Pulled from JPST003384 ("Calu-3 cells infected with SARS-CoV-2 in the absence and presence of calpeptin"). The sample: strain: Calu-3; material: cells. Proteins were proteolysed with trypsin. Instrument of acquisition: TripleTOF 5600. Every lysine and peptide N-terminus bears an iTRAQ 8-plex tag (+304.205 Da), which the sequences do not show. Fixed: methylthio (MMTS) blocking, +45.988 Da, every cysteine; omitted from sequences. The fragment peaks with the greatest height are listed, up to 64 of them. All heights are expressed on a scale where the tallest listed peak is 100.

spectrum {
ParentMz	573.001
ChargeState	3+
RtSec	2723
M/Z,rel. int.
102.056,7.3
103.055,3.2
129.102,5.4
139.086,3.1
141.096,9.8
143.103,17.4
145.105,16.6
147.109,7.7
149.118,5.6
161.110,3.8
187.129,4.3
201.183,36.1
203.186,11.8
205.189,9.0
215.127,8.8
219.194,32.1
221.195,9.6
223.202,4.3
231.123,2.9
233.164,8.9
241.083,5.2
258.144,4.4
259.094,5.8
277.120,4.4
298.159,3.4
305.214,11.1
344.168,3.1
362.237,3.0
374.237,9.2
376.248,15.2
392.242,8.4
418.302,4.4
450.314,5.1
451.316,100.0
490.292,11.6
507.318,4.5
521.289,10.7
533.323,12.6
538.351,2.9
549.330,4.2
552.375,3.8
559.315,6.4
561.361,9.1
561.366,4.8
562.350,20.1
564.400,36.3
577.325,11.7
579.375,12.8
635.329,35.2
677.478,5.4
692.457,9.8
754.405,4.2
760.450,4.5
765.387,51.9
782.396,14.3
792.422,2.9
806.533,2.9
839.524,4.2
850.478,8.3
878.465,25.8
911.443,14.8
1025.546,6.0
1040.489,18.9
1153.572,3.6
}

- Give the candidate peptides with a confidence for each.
  1. ANSMGLFLQK (very strong)

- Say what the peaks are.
  intact tag at 305.214, b1 at 376.248, y1 at 451.316, b2 at 490.292, a3 at 549.330, b3-H2O at 559.315, y2-H2O at 561.366, y2-NH3 at 562.350, b3 at 577.325, y2 at 579.375, y3 at 692.457, b5 at 765.387, y4 at 839.524, a6 at 850.478, b6 at 878.465, b7 at 1025.546